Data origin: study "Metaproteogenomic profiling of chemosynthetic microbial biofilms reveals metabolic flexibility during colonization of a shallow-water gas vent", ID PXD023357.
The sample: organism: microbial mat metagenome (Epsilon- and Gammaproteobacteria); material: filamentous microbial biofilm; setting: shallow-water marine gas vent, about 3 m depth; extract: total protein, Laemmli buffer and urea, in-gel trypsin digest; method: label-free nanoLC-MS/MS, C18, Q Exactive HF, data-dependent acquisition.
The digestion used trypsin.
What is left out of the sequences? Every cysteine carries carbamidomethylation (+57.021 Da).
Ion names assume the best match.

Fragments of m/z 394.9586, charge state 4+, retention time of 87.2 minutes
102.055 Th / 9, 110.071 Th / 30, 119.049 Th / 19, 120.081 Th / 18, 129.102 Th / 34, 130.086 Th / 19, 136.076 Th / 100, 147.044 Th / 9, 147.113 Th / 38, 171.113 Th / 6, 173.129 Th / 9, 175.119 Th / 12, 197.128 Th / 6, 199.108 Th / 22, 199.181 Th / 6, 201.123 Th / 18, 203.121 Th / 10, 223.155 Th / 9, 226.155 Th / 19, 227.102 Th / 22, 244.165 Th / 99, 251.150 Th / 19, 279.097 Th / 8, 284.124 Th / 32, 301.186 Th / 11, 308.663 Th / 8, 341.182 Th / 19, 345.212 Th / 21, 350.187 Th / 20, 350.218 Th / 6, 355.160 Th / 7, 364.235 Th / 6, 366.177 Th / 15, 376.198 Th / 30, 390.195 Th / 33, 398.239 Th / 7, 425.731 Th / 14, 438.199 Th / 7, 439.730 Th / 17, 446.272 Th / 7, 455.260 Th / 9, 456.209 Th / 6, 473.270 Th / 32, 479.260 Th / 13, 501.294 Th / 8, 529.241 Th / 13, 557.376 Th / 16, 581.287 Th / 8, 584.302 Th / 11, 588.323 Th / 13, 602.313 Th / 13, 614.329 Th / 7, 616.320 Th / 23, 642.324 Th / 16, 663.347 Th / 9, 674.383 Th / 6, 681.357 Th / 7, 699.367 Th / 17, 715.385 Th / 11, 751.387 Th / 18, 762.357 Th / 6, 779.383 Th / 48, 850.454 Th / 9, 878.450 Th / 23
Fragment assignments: 136.076 = immonium Y; 244.165 = y2; 779.383 = b6; 147.113 = y1; 129.102 = y1-H2O; 390.195 = b6++; 284.124 = PEG internal; 473.270 = y5; 110.071 = immonium H; 878.450 = b7; 199.108 = TP internal; 227.102 = PE internal; 345.212 = y3; 350.187 = y7++; 226.155 = y2-H2O; 130.086 = y1-NH3; 251.150 = LH internal; 341.182 = y7-H2O++; 751.387 = a6; 699.367 = y7; 439.730 = b7++; 642.324 = b5; 366.177 = DLH internal; 602.313 = y6; 479.260 = DLHL internal; 529.241 = b4; 584.302 = y6-H2O; 455.260 = y5-H2O; 102.055 = immonium E; 850.454 = a7; 223.155 = LH-CO internal; 279.097 = b2; 581.287 = b10++; 501.294 = LHLH internal; 398.239 = y4-H2O; 681.357 = y7-H2O; 614.329 = a5; 355.160 = PEGA internal; 197.128 = VP internal; 171.113 = TP-CO internal; 456.209 = PEGAT internal; 364.235 = LHL internal; 350.218 = LHV internal
Rank 1: YDLHLHVPEGATPK
Conf.: almost certain
Runners-up: none found
Elemental formula: C72H109N19O21
Calculated mass: 1575.8045 Da
Bond coverage: 11 of 13
Cleavage: one end was not made by the enzyme
Order taken from the database: Y1-D2, L3-H4